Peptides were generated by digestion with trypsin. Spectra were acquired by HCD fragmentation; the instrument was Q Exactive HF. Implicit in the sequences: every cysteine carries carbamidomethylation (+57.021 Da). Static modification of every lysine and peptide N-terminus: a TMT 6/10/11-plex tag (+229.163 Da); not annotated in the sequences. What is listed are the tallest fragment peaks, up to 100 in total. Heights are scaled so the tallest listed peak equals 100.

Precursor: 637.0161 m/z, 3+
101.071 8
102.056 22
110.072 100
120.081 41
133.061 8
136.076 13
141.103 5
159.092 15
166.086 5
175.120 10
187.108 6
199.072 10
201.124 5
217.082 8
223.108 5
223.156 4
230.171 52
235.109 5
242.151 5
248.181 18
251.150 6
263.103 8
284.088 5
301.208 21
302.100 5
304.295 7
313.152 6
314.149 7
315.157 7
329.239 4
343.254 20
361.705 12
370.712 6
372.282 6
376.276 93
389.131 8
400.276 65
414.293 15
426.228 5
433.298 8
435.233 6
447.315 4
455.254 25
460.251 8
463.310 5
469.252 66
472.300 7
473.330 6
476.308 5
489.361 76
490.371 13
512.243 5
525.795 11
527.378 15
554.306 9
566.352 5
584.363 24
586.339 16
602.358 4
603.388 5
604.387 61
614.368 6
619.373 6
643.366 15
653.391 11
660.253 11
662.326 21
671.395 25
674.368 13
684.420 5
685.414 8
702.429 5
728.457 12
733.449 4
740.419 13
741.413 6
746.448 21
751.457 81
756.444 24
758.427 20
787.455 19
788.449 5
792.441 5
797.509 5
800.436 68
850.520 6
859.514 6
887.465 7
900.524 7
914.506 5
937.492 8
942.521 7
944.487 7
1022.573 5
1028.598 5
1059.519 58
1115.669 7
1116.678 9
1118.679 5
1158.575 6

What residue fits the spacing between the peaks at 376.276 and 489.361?
Measured gap 113.085 versus residue mass 113.084: a match to leucine or isoleucine (L/I).

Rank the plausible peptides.
AVPSSSEGDVFDLK - 0.99

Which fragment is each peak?
102.056 is imm. E, 120.081 is imm. F, 230.171 is intact tag, 284.088 is int(EGD-H2O), 301.208 is b1, 302.100 is int(EGD), 372.282 is a2, 376.276 is y1, 389.131 is int(SEGD), 400.276 is b2, 489.361 is y2, 566.352 is b4-H2O, 584.363 is b4, 604.387 is y3, 671.395 is b5, 733.449 is y4-H2O, 740.419 is b6-H2O, 751.457 is y4, 758.427 is b6, 850.520 is y5, 887.465 is b7, 944.487 is b8, 1022.573 is y7, 1059.519 is b9, 1158.575 is b10

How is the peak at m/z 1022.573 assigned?
m/z 1022.573, ion y7, the last 7 residues (GDVFDLK), charge 1+.

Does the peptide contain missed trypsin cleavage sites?
There are none.

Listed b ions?
b1, b2, b4, b5, b6, b7, b8, b9 and b10.